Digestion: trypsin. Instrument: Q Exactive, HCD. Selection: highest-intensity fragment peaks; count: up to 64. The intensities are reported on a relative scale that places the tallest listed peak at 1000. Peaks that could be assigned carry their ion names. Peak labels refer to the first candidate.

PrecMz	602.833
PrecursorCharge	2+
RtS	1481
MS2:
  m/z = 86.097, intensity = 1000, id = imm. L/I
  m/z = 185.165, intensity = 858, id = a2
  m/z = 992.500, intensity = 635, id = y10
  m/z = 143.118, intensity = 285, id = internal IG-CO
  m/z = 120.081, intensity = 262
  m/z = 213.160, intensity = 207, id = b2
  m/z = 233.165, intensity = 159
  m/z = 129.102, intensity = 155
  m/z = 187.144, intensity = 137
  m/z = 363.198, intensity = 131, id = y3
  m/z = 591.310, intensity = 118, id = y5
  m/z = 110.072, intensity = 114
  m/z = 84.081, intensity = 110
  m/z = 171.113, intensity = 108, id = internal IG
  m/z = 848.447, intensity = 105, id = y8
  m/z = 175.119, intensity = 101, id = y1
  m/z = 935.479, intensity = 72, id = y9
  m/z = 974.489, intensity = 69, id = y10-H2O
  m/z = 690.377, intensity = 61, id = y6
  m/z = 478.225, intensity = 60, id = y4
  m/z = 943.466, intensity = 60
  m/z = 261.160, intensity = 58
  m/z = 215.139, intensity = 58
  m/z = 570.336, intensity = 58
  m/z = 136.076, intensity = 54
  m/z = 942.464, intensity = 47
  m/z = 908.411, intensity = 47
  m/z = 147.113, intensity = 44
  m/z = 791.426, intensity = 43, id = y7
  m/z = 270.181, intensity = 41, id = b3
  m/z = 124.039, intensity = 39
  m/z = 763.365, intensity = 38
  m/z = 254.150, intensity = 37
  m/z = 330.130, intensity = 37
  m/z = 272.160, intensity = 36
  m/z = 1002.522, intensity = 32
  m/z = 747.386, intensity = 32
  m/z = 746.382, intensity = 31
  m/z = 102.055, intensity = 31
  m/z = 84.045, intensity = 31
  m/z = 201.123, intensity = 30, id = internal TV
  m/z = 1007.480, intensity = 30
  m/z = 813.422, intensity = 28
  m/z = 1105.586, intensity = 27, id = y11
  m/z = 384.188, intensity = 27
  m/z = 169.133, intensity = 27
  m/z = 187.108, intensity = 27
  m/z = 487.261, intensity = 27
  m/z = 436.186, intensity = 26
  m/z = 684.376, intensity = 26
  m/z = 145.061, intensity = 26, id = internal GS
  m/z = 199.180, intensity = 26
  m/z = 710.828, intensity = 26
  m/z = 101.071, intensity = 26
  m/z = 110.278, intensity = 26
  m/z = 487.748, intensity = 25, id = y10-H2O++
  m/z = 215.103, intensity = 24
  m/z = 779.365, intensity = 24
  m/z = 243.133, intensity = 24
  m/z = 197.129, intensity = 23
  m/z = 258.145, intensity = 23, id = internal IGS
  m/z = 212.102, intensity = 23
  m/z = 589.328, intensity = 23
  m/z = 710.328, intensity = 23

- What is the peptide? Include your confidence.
  VIGSGTVLDTSR
Match probability: 99%
Not ruled out: n/a